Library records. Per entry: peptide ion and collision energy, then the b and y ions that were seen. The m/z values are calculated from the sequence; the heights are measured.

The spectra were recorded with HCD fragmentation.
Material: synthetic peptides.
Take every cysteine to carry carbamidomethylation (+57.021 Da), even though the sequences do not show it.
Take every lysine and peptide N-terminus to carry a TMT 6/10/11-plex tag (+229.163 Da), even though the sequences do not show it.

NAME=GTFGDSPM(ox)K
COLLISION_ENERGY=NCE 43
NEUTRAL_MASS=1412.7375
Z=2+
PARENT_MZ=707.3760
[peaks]
707.356: 100 (b5)
376.276: 47 (y1)
388.239: 38 (b2)
287.192: 29 (b1)
794.388: 22 (b6)
535.308: 15 (b3)
592.329: 13 (b4)
620.364: 3 (y3)
891.441: 2 (b7)
END

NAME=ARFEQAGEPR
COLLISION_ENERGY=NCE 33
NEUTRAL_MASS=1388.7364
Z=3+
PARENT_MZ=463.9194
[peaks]
559.793: 100 (b8²⁺)
272.172: 88 (y2)
495.272: 17 (b7²⁺)
175.119: 11 (y1)
458.236: 11 (y4)
367.213: 8 (b4²⁺)
529.273: 8 (y5)
431.243: 5 (b5²⁺)
466.761: 5 (b6²⁺)
229.158: 3 (b2²⁺)
608.320: 3 (b9²⁺)
657.331: 3 (y6)
END

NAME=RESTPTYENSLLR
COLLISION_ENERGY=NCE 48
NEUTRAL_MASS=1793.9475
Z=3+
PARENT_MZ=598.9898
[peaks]
175.119: 100 (y1)
602.362: 29 (y5)
193.639: 24 (b1²⁺)
451.251: 20 (b6²⁺)
731.405: 18 (y6)
597.312: 17 (y10²⁺)
258.161: 16 (b2²⁺)
488.319: 16 (y4)
288.203: 14 (y2)
301.677: 11 (b3²⁺)
386.271: 11 (b1)
894.468: 11 (y7)
352.200: 10 (b4²⁺)
654.325: 10 (b9²⁺)
401.287: 9 (y3)
532.782: 9 (b7²⁺)
244.663: 8 (y4²⁺)
400.727: 6 (b5²⁺)
995.516: 6 (y8)
703.394: 5 (b4)
901.494: 5 (b6)
1092.568: 5 (y9)
515.314: 4 (b2)
640.828: 2 (y11²⁺)
1193.600: 2 (b8)
1064.557: 1 (b7)
END

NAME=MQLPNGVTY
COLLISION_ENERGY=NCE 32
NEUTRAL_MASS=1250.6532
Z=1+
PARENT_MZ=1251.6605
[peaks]
489.269: 100 (b2)
602.353: 90 (b3)
969.539: 25 (b7)
870.471: 24 (b6)
361.211: 20 (b1)
650.314: 17 (y6)
813.449: 12 (b5)
1070.587: 10 (b8)
763.398: 4 (y7)
699.406: 3 (b4)
283.129: 1 (y2)
END

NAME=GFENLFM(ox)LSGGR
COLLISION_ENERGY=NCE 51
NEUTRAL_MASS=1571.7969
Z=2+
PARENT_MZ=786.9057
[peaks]
677.346: 100 (b4)
563.303: 50 (b3)
287.192: 38 (b1)
175.119: 29 (y1)
434.260: 28 (b2)
790.430: 22 (b5)
289.162: 19 (y3)
489.278: 11 (y5)
376.194: 10 (y4)
232.140: 6 (y2)
937.498: 5 (b6)
END

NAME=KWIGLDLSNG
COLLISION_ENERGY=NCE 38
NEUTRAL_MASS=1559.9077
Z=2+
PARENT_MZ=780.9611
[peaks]
586.366: 100 (b6²⁺)
642.908: 11 (b7²⁺)
528.852: 7 (b5²⁺)
686.424: 7 (b8²⁺)
1171.724: 6 (b6)
773.507: 5 (b2)
190.082: 4 (y2)
943.613: 4 (b4)
886.591: 3 (b3)
277.114: 2 (y3)
743.445: 2 (b9²⁺)
1056.697: 1 (b5)
END

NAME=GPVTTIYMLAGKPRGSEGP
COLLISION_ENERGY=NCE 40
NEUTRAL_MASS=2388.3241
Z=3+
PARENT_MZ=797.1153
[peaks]
685.408: 100 (b5)
798.492: 87 (b6)
1184.658: 55 (y10)
961.556: 51 (b7)
287.192: 48 (b1)
1297.743: 43 (y11)
584.361: 41 (b4)
699.342: 40 (y7)
1113.621: 38 (y9)
483.313: 27 (b3)
1591.846: 21 (y13)
173.092: 20 (y2)
592.833: 18 (y10²⁺)
1092.596: 17 (b8)
1428.783: 17 (y12)
796.427: 16 (y13²⁺)
954.017: 16 (y16²⁺)
116.071: 15 (y1)
714.895: 14 (y12²⁺)
1704.930: 13 (y14)
END

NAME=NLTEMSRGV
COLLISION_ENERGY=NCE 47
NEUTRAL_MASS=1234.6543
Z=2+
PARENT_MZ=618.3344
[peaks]
344.213: 100 (b1)
687.387: 85 (b4)
457.297: 53 (b2)
558.345: 47 (b3)
549.281: 30 (y5)
818.428: 15 (b5)
175.108: 14 (y2)
118.086: 13 (y1)
331.209: 12 (y3)
418.241: 12 (y4)
779.372: 11 (y7)
678.324: 9 (y6)
892.456: 9 (y8)
531.284: 6 (b7²⁺)
905.460: 6 (b6)
559.795: 3 (b8²⁺)
END

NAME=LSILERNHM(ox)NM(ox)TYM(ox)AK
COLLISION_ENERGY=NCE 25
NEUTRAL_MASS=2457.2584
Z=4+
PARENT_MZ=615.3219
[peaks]
594.348: 100 (y3)
447.313: 74 (y2)
671.325: 65 (b14³⁺)
567.959: 55 (b12³⁺)
622.313: 51 (b13³⁺)
376.276: 37 (y1)
534.276: 35 (b11³⁺)
757.412: 25 (y4)
297.678: 21 (y3²⁺)
379.209: 21 (y4²⁺)
851.434: 20 (b12²⁺)
596.854: 15 (b8²⁺)
695.004: 15 (b15³⁺)
932.966: 14 (b13²⁺)
800.910: 11 (b11²⁺)
727.393: 10 (b10²⁺)
485.264: 9 (b10³⁺)
670.371: 9 (b9²⁺)
858.459: 9 (y5)
429.733: 5 (y5²⁺)
503.251: 3 (y6²⁺)
633.790: 3 (y8²⁺)
560.272: 2 (y7²⁺)
1006.484: 2 (b14²⁺)
224.160: 1 (y2²⁺)
471.303: 1 (b6²⁺)
END